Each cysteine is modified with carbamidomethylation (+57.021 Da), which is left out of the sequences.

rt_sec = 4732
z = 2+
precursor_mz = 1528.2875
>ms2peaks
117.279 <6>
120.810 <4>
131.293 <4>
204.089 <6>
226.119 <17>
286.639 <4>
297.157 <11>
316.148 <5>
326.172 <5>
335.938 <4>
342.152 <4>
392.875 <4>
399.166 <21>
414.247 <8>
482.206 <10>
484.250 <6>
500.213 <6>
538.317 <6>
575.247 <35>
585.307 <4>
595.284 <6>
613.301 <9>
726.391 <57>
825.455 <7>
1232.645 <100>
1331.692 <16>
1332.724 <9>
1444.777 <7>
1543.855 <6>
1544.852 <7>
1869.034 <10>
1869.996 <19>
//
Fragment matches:
- 1232.645: y11
- 726.391: y7
- 575.247: internal-PQAYD
- 399.166: internal-PDW
- 226.119: internal-PQ
- 297.157: internal-PQA
- 1869.034: y17
- 613.301: b5
- 414.247: y4
- 825.455: y8
- 1544.852: y14 iso1
- 1444.777: y13
- 500.213: internal-PDWT
- 1543.855: y14
- 595.284: b5-H2O
- 326.172: b3
- 585.307: a5
Putative peptide: IPDWTPQAYDPLDVLVPYFVPNTPAAR
P(correct): 0.90
Molecular formula: C145H211N33O40
Calculated monoisotopic mass: 3054.5491 Da
Explained intensity: 75%
Cleavages seen: 9 of 26
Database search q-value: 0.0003
Source protein: N-sulphoglucosamine sulphohydrolase (SGSH, P51688)
Species: Homo sapiens
Observed mass: 3054.560 Da

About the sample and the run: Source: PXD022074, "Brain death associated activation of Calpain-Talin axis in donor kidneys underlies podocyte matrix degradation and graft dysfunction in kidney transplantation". The material is from Homo sapiens. Experimental condition: run type: fraction series; material: kidney cortex biopsy, pooled; fraction: gel slice 09. Enzymatic digestion was performed using trypsin. Spectra were acquired on Q Exactive HF.